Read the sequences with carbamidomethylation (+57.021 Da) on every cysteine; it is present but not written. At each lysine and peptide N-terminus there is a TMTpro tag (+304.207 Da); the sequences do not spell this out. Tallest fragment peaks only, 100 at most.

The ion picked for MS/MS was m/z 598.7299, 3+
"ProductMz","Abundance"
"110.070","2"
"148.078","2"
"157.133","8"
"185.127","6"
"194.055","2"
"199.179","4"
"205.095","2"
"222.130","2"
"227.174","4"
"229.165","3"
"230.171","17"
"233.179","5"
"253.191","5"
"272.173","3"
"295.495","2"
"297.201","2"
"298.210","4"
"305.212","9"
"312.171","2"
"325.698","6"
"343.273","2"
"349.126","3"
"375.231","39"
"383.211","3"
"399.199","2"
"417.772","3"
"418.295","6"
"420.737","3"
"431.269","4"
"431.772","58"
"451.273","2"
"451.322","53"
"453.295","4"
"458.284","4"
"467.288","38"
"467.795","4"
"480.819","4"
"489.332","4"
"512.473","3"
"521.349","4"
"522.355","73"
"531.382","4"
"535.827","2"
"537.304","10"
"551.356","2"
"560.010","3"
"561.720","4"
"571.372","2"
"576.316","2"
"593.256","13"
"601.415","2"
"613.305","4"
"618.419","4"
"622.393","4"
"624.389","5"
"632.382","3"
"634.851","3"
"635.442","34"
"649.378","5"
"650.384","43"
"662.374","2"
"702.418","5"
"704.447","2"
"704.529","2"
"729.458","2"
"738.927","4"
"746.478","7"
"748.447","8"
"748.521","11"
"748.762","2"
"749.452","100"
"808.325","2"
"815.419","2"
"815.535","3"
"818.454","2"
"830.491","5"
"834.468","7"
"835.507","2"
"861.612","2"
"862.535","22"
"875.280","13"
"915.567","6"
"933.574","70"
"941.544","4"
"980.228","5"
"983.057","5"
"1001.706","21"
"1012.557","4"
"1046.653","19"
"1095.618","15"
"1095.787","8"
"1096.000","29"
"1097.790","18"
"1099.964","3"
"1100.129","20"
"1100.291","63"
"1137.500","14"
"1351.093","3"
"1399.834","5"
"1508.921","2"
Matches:
1. TMLVLALLLAK: 99%
Monoisotopic mass: 1793.1709 Da | Share of listed intensity explained: 46% | Cleavages seen: 9 of 10 | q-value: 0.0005 | Taxon: Homo sapiens | Precursor neutral mass: 1793.168 Da | Residues the ladder does not order: T1-M2
Peak identities: [(157.133, "internal LA-CO"), (185.127, "internal LA"), (199.179, "internal LL-CO"), (227.174, "internal LL"), (298.210, "internal LAL"), (305.212, "whole tag"), (451.322, "y1"), (522.355, "y2"), (537.304, "b2"), (618.419, "y3-NH3"), (622.393, "a3"), (632.382, "b3-H2O"), (635.442, "y3"), (650.384, "b3"), (748.521, "y4"), (749.452, "b4"), (861.612, "y5"), (862.535, "b5"), (915.567, "b6-H2O"), (933.574, "b6"), (1046.653, "b7")]

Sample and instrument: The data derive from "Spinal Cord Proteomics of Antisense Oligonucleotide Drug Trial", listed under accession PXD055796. In terms of species, the sample is from Homo sapiens. Conditions of this sample: run type: fraction series; material: spinal cord tissue; extract: high-pH reversed-phase peptide fraction; fraction: 86. Cleavage enzyme: trypsin. Instrument: Orbitrap Astral; fragmentation: HCD.